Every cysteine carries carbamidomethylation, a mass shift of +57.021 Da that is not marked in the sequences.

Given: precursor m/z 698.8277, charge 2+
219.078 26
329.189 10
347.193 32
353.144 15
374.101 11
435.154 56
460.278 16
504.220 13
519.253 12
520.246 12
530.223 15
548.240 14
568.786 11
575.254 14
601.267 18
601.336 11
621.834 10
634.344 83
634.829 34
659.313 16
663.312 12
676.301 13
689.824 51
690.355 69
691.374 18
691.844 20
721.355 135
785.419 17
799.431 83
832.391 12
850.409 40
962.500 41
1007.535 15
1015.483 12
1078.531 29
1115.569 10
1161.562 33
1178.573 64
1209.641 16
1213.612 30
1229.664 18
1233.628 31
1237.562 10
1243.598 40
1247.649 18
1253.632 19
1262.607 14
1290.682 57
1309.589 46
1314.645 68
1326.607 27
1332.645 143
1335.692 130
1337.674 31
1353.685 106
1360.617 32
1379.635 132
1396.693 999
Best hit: AM[+15.9949]TDLQNM[+15.9949]LEAK
Confidence: confident, 99%
Formula: C56H97N15O22S2
Explained intensity: 17%
Cleavages seen: 7 of 11
Source protein: Golgin subfamily A member 3 (GOLGA3, Q08378)
Species: Homo sapiens
Neutral mass: 1395.641 Da
Interpreted peaks:
m/z 721.36: y6+
m/z 1178.57: y10+
m/z 435.15: b4+
m/z 689.82: precursor-H2O++
m/z 962.50: y8+
m/z 347.19: y3+
m/z 219.08: b2+
m/z 785.42: y7-CH4SO+
m/z 460.28: y4+
m/z 530.22: b5-H2O+
m/z 548.24: b5+
m/z 676.30: b6+
m/z 663.31: y11++
m/z 520.25: a5+
m/z 832.39: y7-NH3+

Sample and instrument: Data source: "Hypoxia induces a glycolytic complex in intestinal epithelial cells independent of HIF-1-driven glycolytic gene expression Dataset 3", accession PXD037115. Organism of origin: Homo sapiens. The sample: strain: Caco-2; material: cells. The proteins underwent trypsin digestion. Run on Q Exactive. The software merged each recognised isotope cluster into one peak at charge 1.